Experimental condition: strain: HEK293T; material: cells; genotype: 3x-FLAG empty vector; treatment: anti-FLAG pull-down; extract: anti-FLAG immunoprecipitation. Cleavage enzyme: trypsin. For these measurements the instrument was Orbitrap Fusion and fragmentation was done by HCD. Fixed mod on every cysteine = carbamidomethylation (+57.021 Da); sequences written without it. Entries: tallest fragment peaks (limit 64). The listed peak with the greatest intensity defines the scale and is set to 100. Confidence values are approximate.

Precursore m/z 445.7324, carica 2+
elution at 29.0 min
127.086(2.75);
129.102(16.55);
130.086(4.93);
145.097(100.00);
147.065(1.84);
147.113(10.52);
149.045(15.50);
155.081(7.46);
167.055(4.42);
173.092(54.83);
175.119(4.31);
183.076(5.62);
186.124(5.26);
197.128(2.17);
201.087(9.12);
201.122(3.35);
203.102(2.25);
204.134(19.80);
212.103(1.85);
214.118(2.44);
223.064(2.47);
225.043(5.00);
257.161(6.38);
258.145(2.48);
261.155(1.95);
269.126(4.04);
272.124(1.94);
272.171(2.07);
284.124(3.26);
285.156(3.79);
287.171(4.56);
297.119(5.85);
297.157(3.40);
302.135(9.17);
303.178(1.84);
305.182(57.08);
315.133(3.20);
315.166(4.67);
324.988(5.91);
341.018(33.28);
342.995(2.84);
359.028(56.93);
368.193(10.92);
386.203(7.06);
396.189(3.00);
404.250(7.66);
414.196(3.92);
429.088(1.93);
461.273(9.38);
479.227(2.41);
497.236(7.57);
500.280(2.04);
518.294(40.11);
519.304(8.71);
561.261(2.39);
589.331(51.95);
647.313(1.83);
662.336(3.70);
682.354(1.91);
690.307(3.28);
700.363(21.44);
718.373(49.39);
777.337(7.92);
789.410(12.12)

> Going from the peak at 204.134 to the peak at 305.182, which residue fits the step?
The match is threonine (T): gap 101.048, residue mass 101.048.

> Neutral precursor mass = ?
Subtract 1.00728 from the m/z and multiply the result by 2: 889.450 Da.

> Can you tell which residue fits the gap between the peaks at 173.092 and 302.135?
The gap equals 129.043 and corresponds to glutamate (E), which has a residue mass of 129.043.

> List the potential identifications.
TAEAGGVTGK [confident, 99%]

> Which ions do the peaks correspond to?
129.10 = y1-H2O; 130.09 = y1-NH3; 145.10 = a2; 147.11 = y1; 155.08 = b2-H2O; 173.09 = b2; 183.08 = internal AE-H2O; 186.12 = y2-H2O; 201.09 = internal AE; 201.12 = internal VT; 204.13 = y2; 214.12 = internal GGV; 258.15 = internal GVT; 272.12 = internal AEA; 284.12 = b3-H2O; 285.16 = internal AGGV; 287.17 = y3-H2O; 302.14 = b3; 305.18 = y3; 315.17 = internal GGVT; 386.20 = y9-H2O++; 404.25 = y4; 461.27 = y5; 500.28 = y6-H2O; 518.29 = y6; 589.33 = y7; 700.36 = y8-H2O; 718.37 = y8; 789.41 = y9

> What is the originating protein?
Poly [ADP-ribose] polymerase 1 (PARP1, P09874), residues 88 to 97.

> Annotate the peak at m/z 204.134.
The ion at m/z 204.134 is y2, corresponding to the last 2 residues (GK), charge 1+.